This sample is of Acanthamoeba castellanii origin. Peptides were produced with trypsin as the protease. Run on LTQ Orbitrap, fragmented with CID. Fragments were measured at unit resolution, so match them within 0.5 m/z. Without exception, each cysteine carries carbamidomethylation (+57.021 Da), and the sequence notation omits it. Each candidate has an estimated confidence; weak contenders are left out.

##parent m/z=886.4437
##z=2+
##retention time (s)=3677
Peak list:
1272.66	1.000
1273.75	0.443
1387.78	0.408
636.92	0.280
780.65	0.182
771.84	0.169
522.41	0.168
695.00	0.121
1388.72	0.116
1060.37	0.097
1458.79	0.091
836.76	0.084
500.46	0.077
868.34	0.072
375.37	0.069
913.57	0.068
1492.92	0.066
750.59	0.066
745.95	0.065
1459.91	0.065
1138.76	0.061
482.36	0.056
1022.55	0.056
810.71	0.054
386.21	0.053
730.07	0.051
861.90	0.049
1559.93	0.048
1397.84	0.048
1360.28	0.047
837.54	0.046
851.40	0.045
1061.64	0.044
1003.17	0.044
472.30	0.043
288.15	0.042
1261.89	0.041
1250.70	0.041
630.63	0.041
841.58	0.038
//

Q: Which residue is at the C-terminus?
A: K, that is, lysine.

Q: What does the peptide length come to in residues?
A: The peptide is 15 residues long.

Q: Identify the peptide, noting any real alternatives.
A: VLTADPDFYDIFIDK
Probability: 0.99

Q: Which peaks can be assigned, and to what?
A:
m/z 375.37: y3+
m/z 522.41: y4+
m/z 750.59: y6+
m/z 913.57: y7+
m/z 1272.66: y10+
m/z 636.92: y10++
m/z 1387.78: y11+
m/z 1458.79: y12+
m/z 730.07: y12++
m/z 1559.93: y13+
m/z 780.65: y13++
m/z 836.76: y14++
m/z 500.46: b5+
m/z 1022.55: b9+
m/z 1250.70: b11+
m/z 1397.84: b12+
m/z 482.36: b5-H2O+
m/z 841.58: b8-H2O+
m/z 1492.92: b13-H2O+
m/z 472.30: a5+
m/z 771.84: y13-H2O++ or y13-NH3++
m/z 1273.75: y10+ M+1
m/z 1388.72: y11+ M+1
m/z 1459.91: y12+ M+1